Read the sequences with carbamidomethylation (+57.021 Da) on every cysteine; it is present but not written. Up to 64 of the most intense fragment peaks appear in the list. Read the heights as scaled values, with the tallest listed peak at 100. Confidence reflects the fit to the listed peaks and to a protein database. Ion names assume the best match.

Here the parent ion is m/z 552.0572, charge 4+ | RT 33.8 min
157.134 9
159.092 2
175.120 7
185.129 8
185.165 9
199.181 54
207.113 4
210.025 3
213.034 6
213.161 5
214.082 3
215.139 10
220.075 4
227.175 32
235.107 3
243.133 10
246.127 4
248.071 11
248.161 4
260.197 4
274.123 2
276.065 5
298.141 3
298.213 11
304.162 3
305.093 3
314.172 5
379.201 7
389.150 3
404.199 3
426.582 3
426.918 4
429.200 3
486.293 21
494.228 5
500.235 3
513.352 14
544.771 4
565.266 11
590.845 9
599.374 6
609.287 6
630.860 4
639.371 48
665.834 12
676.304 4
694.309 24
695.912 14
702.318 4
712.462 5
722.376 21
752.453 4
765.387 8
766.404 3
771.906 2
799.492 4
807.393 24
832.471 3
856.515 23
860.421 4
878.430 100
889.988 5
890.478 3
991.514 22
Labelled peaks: {"y1": 175.120, "a2": 215.139, "b2": 243.133, "b3": 314.172, "int(LDC)": 389.150, "y11³⁺": 426.582, "y11³⁺ iso1": 426.918, "int(EALD)": 429.200, "y4": 513.352, "y10²⁺": 590.845, "y11-NH3²⁺": 630.860, "y11²⁺": 639.371, "y12²⁺": 695.912, "b6": 702.318, "y13²⁺": 752.453, "y14²⁺": 832.471, "y15²⁺": 889.988}
Proposed sequence: LEALDCILPPTRPTDKPLR (firm, 99%)
Modifications: only the fixed ones
Elemental formula: C97H165N27O29S
Calculated monoisotopic mass: 2204.1987 Da
Precursor error: +0.4 ppm
Explained intensity: 22%
Bond coverage: 10 of 18
Termini: one end was not made by the enzyme

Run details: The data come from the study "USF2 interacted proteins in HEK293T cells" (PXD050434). In terms of species, the sample is from Homo sapiens. Experimental condition: strain: HEK293T; material: cells; genotype: overexpression of GFP-USF2; treatment: GFP-Trap pull-down (bait GFP-USF2); extract: GFP-Trap eluate. Proteins were subjected to digestion with trypsin. Spectra from Orbitrap Exploris 240, fragmentation method HCD.